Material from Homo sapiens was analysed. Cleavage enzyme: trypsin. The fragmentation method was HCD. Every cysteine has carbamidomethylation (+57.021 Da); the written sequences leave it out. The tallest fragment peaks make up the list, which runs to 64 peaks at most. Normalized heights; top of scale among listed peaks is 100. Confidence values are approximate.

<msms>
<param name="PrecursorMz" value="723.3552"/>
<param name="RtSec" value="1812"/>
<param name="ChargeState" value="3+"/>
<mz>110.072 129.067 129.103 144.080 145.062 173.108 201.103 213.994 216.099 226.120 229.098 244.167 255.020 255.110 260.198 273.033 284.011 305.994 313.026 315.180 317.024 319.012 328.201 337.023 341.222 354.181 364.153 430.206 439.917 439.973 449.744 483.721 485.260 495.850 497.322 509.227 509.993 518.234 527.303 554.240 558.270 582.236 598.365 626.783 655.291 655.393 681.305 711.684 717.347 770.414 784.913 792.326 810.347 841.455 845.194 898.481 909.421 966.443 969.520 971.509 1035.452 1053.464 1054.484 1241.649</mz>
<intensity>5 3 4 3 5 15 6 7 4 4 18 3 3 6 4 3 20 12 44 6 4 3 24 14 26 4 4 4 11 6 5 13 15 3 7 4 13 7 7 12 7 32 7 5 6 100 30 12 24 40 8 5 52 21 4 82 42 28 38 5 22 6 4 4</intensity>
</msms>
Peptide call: [Acetyl]-FGTDHVEVGSQAGADGTRPPK
Match confidence: 99%
Mods: acetylation on the N-terminus; Elemental formula: C92H142N28O33; Precursor error: +6.6 ppm; Bond coverage: 11 of 20; Species: Homo sapiens
Fragment assignments: 244.167 (y2); 341.222 (y3); 497.322 (y4); 598.365 (y5); 655.393 (y6); 328.201 (y6 2+); 770.414 (y7); 841.455 (y8); 898.481 (y9); 449.744 (y9 2+); 969.520 (y10); 485.260 (y10 2+); 1241.649 (y13); 784.913 (y16 2+); 129.103 (y1-H2O); 229.098 (b2-H2O); 582.236 (b5-H2O); 681.305 (b6-H2O); 810.347 (b7-H2O); 909.421 (b8-H2O); 966.443 (b9-H2O); 483.721 (b9-H2O 2+); 1053.464 (b10-H2O); 626.783 (b12-H2O 2+); 655.291 (b13-H2O 2+); 717.347 (precursor-H2O 3+); 129.067 (int. AG); 145.062 (int. GS); 216.099 (int. SQ); 315.180 (int. GTR); 430.206 (int. DGTR); 110.072 (immonium H)